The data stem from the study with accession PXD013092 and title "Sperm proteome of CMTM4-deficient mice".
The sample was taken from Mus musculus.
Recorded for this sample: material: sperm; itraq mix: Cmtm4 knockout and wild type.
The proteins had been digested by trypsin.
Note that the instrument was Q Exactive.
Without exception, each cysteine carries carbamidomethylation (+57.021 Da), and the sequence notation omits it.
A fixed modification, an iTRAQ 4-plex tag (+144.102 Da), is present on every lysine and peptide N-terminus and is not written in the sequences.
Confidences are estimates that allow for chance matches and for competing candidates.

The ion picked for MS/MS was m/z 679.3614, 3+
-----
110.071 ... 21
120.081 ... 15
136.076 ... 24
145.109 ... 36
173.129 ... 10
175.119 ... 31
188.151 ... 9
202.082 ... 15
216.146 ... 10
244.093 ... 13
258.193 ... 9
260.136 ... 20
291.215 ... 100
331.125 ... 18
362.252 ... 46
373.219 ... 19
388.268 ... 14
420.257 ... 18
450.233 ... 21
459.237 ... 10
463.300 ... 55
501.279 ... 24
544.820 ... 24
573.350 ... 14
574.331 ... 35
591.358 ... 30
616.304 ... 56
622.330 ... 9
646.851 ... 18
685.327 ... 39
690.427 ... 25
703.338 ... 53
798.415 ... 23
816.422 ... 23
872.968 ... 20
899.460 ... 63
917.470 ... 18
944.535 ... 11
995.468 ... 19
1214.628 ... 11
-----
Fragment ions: 145.11 is intact tag, 202.08 is internal SN, 244.09 is internal QD, 260.14 is b(1), 291.22 is y(1), 331.13 is internal QDS, 362.25 is y(2), 373.22 is b(2), 463.30 is y(3), 501.28 is b(3), 573.35 is y(4)-H2O, 574.33 is y(4)-NH3, 591.36 is y(4), 616.30 is b(4), 685.33 is b(5)-H2O, 690.43 is y(5), 703.34 is b(5), 798.42 is b(6)-H2O, 816.42 is b(6), 899.46 is b(7)-H2O, 917.47 is b(7)
Sequences that fit:
#1 DIQDSLTVSNEVQTAK (prob. 99%)
Molecular formula: C80[13C]6H146N22[15N]2O32 | Theoretical neutral mass: 2035.0677 Da | Precursor mass error: -2.6 ppm | Explained intensity: 70% | Backbone bonds with an ion: 12 of 15 | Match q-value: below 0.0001 | Protein match: F-actin-capping protein subunit alpha-2 (Capza2, P47754) | Residues: 211-226 | Precursor neutral mass: 2035.062 Da | Order not fixed by the main ion series: V8-E11